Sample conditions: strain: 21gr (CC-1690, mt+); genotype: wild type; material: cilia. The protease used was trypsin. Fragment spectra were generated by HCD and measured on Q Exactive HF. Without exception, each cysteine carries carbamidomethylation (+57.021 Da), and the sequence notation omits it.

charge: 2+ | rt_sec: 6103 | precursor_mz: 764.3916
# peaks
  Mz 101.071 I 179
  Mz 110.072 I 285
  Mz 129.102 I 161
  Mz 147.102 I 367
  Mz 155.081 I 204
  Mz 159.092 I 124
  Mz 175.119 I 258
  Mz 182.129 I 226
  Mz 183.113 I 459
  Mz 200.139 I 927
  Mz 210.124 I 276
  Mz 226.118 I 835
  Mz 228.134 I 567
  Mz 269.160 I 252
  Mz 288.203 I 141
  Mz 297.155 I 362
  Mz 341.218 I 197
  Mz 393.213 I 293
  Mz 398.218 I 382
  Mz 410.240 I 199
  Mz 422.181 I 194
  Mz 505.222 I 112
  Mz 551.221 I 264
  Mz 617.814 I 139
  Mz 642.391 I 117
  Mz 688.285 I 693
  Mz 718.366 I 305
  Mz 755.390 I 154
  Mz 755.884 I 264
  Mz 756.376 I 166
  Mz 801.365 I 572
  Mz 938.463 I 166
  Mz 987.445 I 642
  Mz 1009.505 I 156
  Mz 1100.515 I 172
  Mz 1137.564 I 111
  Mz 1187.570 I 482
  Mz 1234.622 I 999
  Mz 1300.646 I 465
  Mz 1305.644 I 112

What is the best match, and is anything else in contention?
QVLSLWLHECSR - almost certain, 99%

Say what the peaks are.
175.119 = y1 | 422.181 = y3 | 551.221 = y4 | 688.285 = y5 | 801.365 = y6 | 987.445 = y7 | 1187.570 = y9 | 1300.646 = y10 | 228.134 = b2 | 341.218 = b3 | 210.124 = b2-H2O | 410.240 = b4-H2O | 101.071 = a1 | 200.139 = a2 | 755.390 = precursor-H2O(2+) | 110.072 = immonium H | 159.092 = immonium W

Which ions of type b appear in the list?
b2 and b3.

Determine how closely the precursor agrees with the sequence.
Compared with the calculated m/z (764.3905), the error amounts to +1.5 ppm.

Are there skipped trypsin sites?
None were missed.